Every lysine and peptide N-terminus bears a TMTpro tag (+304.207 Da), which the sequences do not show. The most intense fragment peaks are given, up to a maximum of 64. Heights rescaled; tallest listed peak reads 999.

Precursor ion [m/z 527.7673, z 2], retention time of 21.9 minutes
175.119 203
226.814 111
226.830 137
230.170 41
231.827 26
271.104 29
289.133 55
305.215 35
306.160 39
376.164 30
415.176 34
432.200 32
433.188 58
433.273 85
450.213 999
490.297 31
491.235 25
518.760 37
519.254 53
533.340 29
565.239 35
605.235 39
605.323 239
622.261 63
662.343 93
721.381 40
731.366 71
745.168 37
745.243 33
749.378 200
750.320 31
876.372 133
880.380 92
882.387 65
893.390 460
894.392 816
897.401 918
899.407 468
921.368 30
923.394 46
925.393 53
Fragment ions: y(1) at 175.119, y(2) at 306.160, y(4) at 450.213, y(5) at 565.239, y(6) at 622.261, b(1) at 433.273, b(2) at 490.297, b(3) at 605.323, b(4) at 662.343, b(5) at 749.378, y(2)-NH3 at 289.133, y(3)-NH3 at 376.164, y(4)-H2O at 432.200, y(4)-NH3 at 433.188, y(6)-NH3 at 605.235, b(5)-H2O at 731.366, a(5) at 721.381, precursor-H2O²⁺ at 518.760, precursor-NH3²⁺ at 519.254, intact tag at 305.215
Proposed sequence: QGDGSMR
Assignment confidence: very high
Elemental formula: C35[13C]7H72N12[15N]2O15S
Monoisotopic mass: 1053.5198 Da
Precursor error: +0.3 ppm
Matched intensity: 40%
Cleavages seen: 6 of 6
Source protein: DNA polymerase III subunit gamma/tau (dnaX, Q6MH32)
Species: Bdellovibrio bacteriovorus
Observed mass: 1053.520 Da
Order not fixed by the main ion series: none

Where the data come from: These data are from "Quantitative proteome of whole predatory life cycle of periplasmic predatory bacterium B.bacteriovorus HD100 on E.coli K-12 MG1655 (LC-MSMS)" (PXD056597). The sample originates from Bdellovibrio bacteriovorus HD100. The sample: strain: HD100 and K-12 MG1655; material: cell pellet; genotype: wild type; medium: Ca/HEPES buffer. The proteins underwent trypsin digestion. Instrument: Orbitrap Fusion Lumos.